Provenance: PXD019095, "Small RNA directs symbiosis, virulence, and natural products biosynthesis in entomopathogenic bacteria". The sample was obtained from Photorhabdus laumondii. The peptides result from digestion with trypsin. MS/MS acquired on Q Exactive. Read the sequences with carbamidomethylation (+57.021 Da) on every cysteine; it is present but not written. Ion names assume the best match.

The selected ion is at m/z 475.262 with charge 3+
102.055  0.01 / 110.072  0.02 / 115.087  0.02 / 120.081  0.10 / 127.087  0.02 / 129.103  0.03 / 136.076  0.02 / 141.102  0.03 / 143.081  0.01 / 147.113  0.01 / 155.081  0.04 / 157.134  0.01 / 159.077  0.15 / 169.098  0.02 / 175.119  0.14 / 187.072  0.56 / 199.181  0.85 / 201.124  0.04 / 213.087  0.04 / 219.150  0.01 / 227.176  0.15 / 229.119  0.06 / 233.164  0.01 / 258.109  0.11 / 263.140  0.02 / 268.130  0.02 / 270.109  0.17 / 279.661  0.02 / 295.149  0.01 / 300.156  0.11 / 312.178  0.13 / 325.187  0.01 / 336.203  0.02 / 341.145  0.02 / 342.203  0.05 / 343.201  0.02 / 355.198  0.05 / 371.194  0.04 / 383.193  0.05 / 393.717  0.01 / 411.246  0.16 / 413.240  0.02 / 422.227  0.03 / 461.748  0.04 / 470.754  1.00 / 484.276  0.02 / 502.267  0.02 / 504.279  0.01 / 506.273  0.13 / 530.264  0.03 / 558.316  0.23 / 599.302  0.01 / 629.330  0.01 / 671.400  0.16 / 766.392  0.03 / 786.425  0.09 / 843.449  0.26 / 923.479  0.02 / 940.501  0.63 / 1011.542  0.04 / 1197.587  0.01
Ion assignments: y1 +R 175.119, y2 +H 312.178, y3 +V 411.246, y4 +F 558.316, y4²⁺ 279.661, y5 +L 671.400, y5²⁺ 336.203, y6 +D 786.425, y6²⁺ 393.717, y7 +G 843.449, y7²⁺ 422.227, y8 +P 940.501, y8²⁺ 470.754, y9 +A 1011.542, y9²⁺ 506.273, y11²⁺ +DA 599.302, b2 +LI 227.176, b3 +D 342.203, b4 +A 413.240, b5 +A 484.276, y2-NH3 295.149, y8-NH3 923.479, y8-H2O²⁺ 461.748, a2 199.181, int AA-CO 115.087, int PG-CO 127.087, int AP-CO 141.102, int AA 143.081, int PG 155.081, int DA-CO 159.077, int AP 169.098, int DA 187.072, int ID-CO 201.124, int ID 229.119, int DAA 258.109, int PGD 270.109, int IDA 300.156, int APGD 341.145, int IDAA 371.194, int PGDL 383.193, int PGDLF 530.264, int PGDLFV 629.330, H immonium 110.072, F immonium 120.081, b3 13C 343.201
Proposed sequence: LIDAAPGDLFVHR
Confidence: 0.99
Other candidates: none in contention
Modified residues: none; Calculated monoisotopic mass: 1422.7619 Da; Bonds covered: 11 of 12; From protein: Carbonic anhydrase (GPY51_22695, A0A6L9JRT1); Taxon: Photorhabdus laumondii; Observed mass: 1422.764 Da; Residues whose order the peaks leave open: none